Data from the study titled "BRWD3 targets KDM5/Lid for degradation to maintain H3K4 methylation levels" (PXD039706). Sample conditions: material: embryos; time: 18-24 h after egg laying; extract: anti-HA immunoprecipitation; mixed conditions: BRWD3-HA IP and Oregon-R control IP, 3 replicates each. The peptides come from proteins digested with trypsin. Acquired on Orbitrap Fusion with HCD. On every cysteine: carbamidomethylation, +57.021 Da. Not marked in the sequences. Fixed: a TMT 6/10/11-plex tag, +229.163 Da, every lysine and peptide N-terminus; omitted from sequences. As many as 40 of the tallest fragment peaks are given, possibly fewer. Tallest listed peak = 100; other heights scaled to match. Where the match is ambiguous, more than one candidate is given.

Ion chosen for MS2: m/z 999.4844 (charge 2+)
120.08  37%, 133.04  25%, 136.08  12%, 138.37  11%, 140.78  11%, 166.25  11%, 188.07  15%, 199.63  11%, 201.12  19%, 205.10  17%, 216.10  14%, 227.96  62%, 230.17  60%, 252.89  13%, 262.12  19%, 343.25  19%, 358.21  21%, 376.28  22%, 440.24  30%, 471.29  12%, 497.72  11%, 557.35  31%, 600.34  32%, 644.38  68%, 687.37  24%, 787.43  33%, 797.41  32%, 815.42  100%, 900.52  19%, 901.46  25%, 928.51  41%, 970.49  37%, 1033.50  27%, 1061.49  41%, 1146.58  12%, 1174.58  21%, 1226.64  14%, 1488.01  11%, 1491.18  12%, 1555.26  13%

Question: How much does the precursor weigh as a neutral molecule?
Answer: By the relation M = (m/z − 1.00728) × 2, M is 1996.954 Da.

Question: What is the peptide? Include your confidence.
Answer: LVDSPCCIVTSQFGW (prob. 99%)

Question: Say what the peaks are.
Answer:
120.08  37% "imm(F)", 133.04  25% "imm(C(cam))", 136.08  12% "unknown", 138.37  11% "unknown", 140.78  11% "unknown", 166.25  11% "unknown", 188.07  15% "unknown", 199.63  11% "unknown", 201.12  19% "unknown", 205.10  17% "y1", 216.10  14% "unknown", 227.96  62% "unknown", 230.17  60% "cleaved tag", 252.89  13% "unknown", 262.12  19% "y2", 343.25  19% "b1", 358.21  21% "unknown", 376.28  22% "unknown", 440.24  30% "unknown", 471.29  12% "unknown", 497.72  11% "unknown", 557.35  31% "b3", 600.34  32% "unknown", 644.38  68% "b4", 687.37  24% "unknown", 787.43  33% "unknown", 797.41  32% "unknown", 815.42  100% "unknown", 900.52  19% "unknown", 901.46  25% "b6", 928.51  41% "unknown", 970.49  37% "unknown", 1033.50  27% "a7", 1061.49  41% "b7", 1146.58  12% "a8", 1174.58  21% "b8", 1226.64  14% "unknown", 1488.01  11% "unknown", 1491.18  12% "unknown", 1555.26  13% "unknown"

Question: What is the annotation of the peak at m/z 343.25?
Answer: The ion b1 gives the peak at m/z 343.25; it corresponds to the first residue (L), charge 1+.

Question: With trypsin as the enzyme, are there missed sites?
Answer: No missed cleavages.